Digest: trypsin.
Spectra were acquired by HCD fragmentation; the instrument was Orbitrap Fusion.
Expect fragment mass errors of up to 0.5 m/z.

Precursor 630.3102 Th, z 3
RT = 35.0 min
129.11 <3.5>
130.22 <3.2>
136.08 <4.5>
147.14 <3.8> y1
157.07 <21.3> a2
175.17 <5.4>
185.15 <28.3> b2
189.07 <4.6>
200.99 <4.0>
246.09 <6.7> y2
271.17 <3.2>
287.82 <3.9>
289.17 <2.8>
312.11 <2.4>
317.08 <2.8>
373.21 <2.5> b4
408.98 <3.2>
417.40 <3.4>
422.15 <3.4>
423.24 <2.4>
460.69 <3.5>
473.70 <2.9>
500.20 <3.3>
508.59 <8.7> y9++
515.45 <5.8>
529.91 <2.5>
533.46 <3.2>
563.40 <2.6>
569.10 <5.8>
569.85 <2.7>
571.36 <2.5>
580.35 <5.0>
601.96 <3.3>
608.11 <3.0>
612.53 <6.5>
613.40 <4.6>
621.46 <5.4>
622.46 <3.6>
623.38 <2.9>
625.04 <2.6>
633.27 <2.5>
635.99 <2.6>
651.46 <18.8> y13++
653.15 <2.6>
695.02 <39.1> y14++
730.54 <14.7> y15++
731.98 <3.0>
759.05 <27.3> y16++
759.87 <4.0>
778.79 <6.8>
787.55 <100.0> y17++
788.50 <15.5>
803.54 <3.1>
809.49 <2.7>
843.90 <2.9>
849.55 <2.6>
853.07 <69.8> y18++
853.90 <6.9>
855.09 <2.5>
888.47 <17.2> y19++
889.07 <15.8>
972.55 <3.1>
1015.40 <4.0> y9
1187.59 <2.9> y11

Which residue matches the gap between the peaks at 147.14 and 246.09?
The gap equals 98.95 and corresponds to valine (V), which has a residue mass of 99.07.

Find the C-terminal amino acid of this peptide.
Lysine, i.e. K.

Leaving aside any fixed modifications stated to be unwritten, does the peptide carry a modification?
No.

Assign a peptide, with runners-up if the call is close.
IAMGGASGGGDEAREINGVK
Confidence: 99%
Other contenders: n/a

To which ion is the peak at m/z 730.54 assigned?
At m/z 730.54 the ion is y15++, which denotes the last 15 residues (ASGGGDEAREINGVK), charge 2+.

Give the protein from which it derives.
Alanine--tRNA ligase (alaS, A9W5Y4), residues 768 to 787.